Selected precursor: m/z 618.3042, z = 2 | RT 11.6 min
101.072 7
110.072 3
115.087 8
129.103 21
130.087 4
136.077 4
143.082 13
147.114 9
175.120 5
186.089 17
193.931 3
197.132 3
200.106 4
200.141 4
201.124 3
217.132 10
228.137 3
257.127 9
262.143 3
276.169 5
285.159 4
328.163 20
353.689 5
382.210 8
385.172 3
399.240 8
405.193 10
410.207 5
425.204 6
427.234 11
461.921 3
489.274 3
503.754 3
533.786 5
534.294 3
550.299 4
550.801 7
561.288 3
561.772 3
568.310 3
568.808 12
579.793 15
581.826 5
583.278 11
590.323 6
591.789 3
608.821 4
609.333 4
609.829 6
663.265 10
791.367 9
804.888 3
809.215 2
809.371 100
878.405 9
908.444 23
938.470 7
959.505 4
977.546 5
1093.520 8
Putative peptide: AAGQVPESAYDK, probability 99%
Modified residues: none | Calculated monoisotopic mass: 1234.5830 Da | Precursor mass error: +8.8 ppm | Intensity explained: 68% | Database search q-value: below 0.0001 | Protein match: N-acetylmuramoyl-L-alanine amidase (C3Y92_01470, A0A4P6HXJ6) | Neutral mass: 1234.594 Da
Ion assignments:
  809.371 y7
  908.444 y8
  129.103 y1-H2O
  328.163 b4
  186.089 int(GQ)
  143.082 b2
  583.278 y5
  427.234 b5
  663.265 int(PESAYD)
  405.193 y7^2+
  147.114 y1
  791.367 y7-H2O
  257.127 int(AGQ)
  115.087 a2
  399.240 a5
  1093.520 y10
  382.210 int(GQVP)
  101.072 Imm-Q
  425.204 y3
  410.207 b5-NH3
  136.077 Imm-Y
  130.087 y1-NH3
  285.159 int(GQV)
  200.141 int(QV-CO)
  200.106 b3
  262.143 y2
  385.172 int(PESA)
  197.132 int(VP)
  228.137 int(QV)

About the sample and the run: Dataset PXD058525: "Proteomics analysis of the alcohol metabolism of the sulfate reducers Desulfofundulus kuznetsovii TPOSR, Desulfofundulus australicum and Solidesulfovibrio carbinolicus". The sample: material: cells; genotype: wild type; treatment: electron donor: ethanol; dose: 20 mM; medium: sulfate basal medium with cobalt and vitamin B12; time: mid-exponential phase. Proteolytic enzyme: trypsin. Mass spectrometer: Orbitrap Exploris 480. Fragmentation method: HCD.